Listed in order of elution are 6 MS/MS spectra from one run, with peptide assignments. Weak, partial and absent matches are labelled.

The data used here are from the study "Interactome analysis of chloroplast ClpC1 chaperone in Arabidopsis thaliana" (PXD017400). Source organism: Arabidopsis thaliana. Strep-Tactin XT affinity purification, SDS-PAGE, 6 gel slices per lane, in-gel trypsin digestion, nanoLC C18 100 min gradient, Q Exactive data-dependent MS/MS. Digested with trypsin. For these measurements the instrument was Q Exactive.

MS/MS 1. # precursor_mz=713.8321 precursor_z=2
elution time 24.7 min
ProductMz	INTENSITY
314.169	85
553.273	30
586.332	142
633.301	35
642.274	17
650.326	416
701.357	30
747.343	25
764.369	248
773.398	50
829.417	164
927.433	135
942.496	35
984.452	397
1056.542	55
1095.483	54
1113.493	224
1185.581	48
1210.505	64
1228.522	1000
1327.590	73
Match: unassigned

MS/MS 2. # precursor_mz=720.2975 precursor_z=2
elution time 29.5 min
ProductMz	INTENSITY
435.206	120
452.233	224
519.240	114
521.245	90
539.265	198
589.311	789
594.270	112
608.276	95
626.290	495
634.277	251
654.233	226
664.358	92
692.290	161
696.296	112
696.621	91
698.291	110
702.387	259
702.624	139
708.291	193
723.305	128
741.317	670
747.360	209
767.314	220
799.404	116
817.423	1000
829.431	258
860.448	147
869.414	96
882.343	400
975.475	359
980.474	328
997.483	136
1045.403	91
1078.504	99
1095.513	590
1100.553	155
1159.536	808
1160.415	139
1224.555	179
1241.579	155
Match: unidentified

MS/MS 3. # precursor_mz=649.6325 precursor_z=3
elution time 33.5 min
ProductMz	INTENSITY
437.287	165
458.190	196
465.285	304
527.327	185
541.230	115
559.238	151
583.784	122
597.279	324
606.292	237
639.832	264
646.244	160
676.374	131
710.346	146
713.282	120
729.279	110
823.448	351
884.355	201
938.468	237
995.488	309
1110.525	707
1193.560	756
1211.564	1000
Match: unassigned

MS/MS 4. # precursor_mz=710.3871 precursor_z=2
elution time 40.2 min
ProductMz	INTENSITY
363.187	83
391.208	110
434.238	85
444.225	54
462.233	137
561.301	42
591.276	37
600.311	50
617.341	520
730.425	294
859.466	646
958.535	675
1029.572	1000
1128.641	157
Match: DKAFVPMLETIR
Certainty: 0.60
Annotated peaks:
- y8, 958.535
- y7, 859.466
- b4, 462.233
- a4, 434.238
- b4-H2O, 444.225
- b5, 561.301

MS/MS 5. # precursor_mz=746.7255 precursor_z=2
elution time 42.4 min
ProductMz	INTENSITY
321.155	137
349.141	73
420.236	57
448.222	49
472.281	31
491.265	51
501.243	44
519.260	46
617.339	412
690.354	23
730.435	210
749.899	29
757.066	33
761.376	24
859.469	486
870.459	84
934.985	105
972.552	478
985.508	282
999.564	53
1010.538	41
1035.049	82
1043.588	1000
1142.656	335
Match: unidentified

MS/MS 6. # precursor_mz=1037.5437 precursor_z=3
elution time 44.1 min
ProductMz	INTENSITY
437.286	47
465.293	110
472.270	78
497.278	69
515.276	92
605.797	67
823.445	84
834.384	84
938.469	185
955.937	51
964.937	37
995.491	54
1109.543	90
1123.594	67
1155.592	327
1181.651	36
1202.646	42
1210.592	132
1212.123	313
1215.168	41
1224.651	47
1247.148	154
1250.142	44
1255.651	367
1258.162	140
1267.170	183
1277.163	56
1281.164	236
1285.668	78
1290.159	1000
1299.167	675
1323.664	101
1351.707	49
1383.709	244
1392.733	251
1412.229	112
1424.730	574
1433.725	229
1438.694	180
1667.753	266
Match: no reliable match